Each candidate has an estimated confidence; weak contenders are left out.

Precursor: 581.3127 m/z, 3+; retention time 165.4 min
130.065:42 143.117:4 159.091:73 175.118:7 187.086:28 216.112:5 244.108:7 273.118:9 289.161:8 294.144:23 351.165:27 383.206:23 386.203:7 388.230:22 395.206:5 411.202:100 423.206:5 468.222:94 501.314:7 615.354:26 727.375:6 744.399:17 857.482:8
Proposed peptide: SGQLLWEALENLVNR, probability 99%
Precursor mass error: +0.2 ppm
Source protein: Inverted formin-2 (Inf2, Q0GNC1)
Protein's organism: Mus musculus
Neutral mass: 1740.916 Da
Peaks accounted for: 159.091 = immonium W, 615.354 = y5, 388.230 = y3, 744.399 = y6, 273.118 = b3, 289.161 = y2, 857.482 = y7, 501.314 = y4, 175.118 = y1, 386.203 = b4, 727.375 = y6-NH3

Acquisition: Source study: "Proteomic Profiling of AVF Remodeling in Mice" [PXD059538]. The sample was taken from Mus musculus. Experimental condition: material: inferior vena cava tissue; time: postoperative day 7. Proteins were cut into peptides with trypsin. The experiment used Q Exactive HF as its mass spectrometer.